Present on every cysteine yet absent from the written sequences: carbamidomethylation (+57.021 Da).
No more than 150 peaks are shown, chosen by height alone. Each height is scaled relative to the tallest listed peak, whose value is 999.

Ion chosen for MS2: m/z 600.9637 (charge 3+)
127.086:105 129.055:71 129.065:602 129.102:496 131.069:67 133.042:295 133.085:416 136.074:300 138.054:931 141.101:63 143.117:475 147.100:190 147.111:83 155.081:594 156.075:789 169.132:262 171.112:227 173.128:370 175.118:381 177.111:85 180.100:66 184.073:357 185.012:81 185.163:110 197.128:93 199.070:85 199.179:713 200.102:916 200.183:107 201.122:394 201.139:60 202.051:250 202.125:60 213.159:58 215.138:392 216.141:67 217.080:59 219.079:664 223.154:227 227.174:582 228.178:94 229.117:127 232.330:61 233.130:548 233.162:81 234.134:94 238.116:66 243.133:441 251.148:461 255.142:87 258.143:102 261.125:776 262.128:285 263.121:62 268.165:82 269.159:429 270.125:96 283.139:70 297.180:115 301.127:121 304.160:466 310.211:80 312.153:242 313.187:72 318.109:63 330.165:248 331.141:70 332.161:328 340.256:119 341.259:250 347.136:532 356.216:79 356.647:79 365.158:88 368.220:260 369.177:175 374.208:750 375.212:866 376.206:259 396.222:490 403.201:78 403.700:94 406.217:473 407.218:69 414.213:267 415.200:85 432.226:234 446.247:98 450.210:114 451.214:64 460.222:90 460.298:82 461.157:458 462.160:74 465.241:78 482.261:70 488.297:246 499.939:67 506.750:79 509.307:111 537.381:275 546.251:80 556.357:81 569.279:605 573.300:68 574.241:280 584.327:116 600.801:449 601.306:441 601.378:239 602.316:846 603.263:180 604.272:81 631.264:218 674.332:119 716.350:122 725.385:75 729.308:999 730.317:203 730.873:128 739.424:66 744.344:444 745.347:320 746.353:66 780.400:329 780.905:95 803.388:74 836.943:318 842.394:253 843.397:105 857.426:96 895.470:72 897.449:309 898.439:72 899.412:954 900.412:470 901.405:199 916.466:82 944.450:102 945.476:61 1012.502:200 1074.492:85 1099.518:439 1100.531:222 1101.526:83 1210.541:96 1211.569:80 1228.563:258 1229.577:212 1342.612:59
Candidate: GAAM[+15.9949]IIESLGLCYHLH (prob. 99%)
Elemental formula: C79H125N21O23S2 | Intensity explained: 38% | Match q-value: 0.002 | Measured neutral mass: 1799.869 Da | Residues the ladder does not order: G1-A2
Fragment ions: b2 at 129.065; C(cam) immonium at 133.042; Y immonium at 136.074; y1 at 156.075; b3 at 200.102; y2-H2O at 251.148; internal SLG at 258.143; y2 at 269.159; b4-CH4SO at 283.139; internal IES-H2O at 312.153; internal IES at 330.165; internal GLC at 331.141; internal AM[+15.9949]I at 332.161; b4 at 347.136; internal IIE at 356.216; y5^2+ at 365.158; internal M[+15.9949]II at 374.208; b5-CH4SO at 396.222; internal AAM[+15.9949]I at 403.201; y3 at 406.217; y3 isotope at 407.218; internal YHL at 414.213; a5 at 432.226; y7^2+ at 450.210; b5 at 460.222; internal CYH at 461.157; internal CYH isotope at 462.160; y8^2+ at 506.750; b6-CH4SO at 509.307; y4 at 569.279; b6 at 573.300; internal LCYH at 574.241; y5 at 729.308; y5 isotope at 730.317; y6 at 842.394; y6 isotope at 843.397; y7 at 899.412; y7 isotope at 900.412; y8 at 1012.502; y9 at 1099.518; y9 isotope at 1100.531; y9 2nd isotope at 1101.526; y10 at 1228.563

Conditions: Taxonomy: Sus scrofa domesticus. Sample conditions: material: heart tissue (left ventricle); treatment: control (normobaric ventilation); extract: Triton X-100 soluble supernatant. Digestion protease: trypsin. Fragmentation by HCD; spectra measured on Q Exactive.